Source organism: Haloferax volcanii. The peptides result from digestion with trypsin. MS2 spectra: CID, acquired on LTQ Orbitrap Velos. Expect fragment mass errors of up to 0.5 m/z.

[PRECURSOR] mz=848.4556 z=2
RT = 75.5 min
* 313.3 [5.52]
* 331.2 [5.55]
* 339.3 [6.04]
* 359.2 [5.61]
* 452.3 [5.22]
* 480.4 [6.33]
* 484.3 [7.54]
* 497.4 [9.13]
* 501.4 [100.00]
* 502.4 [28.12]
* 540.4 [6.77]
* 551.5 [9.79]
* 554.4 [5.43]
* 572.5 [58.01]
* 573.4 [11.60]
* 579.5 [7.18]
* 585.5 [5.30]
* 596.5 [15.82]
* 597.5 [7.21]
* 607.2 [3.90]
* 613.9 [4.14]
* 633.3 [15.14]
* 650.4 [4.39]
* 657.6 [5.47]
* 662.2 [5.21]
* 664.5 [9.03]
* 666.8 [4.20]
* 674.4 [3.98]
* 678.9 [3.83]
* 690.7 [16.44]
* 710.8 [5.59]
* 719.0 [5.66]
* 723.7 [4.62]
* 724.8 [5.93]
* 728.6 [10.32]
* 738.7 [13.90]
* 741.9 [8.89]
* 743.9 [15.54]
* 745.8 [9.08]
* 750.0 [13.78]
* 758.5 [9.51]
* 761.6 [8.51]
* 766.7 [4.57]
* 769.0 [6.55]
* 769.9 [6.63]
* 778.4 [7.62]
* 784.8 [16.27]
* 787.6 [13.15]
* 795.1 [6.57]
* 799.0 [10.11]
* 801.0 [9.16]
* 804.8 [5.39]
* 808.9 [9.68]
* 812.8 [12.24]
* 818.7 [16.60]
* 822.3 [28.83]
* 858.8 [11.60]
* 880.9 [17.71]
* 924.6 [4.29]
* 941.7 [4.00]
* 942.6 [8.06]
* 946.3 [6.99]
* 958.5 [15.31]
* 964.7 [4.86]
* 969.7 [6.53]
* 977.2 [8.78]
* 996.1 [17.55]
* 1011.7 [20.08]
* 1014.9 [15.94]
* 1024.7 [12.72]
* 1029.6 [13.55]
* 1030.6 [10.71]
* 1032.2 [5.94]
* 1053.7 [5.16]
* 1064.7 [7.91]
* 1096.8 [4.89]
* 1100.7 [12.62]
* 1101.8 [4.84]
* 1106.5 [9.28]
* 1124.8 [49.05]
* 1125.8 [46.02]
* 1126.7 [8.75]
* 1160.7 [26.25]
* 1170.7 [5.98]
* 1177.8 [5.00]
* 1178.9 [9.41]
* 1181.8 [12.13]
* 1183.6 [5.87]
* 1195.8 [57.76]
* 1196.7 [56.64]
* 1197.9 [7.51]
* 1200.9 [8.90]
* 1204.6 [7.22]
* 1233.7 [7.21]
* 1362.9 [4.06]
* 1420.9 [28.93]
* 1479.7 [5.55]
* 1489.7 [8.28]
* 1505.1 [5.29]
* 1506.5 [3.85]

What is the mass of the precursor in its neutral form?
M = (m/z − 1.00728) × 2 = 1694.897 Da.

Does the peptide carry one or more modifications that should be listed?
Negative.

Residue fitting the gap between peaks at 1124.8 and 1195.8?
For a gap of 71.0, the match is alanine (A), with residue mass 71.0.

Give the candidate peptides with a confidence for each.
NAVLVVAADDGVAPQTR, probability 99%

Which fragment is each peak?
ion	m/z
b_5-NH3	480.4
y_4-NH3	484.3
b_5	497.4
y_4	501.4
y_4+i	502.4
y_5-H2O	554.4
y_5	572.5
y_5+i	573.4
b_6-NH3	579.5
b_6	596.5
b_6+i	597.5
y_7	728.6
b_8	738.7
y_9	958.5
y_10-H2O	1011.7
y_10	1029.6
y_10+i	1030.6
a_12	1096.8
y_11	1100.7
y_11+i	1101.8
b_12	1124.8
b_13-H2O	1177.8
b_13	1195.8
b_15	1420.9

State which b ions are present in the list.
b5, b6, b8, b12, b13 and b15.

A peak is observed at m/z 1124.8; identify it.
The annotation at m/z 1124.8 is b_12, which stands for the first 12 residues (NAVLVVAADDGV), charge 1+.

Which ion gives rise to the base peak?
The ion y_4 gives the peak at m/z 501.4; it corresponds to the last 4 residues (PQTR), charge 1+.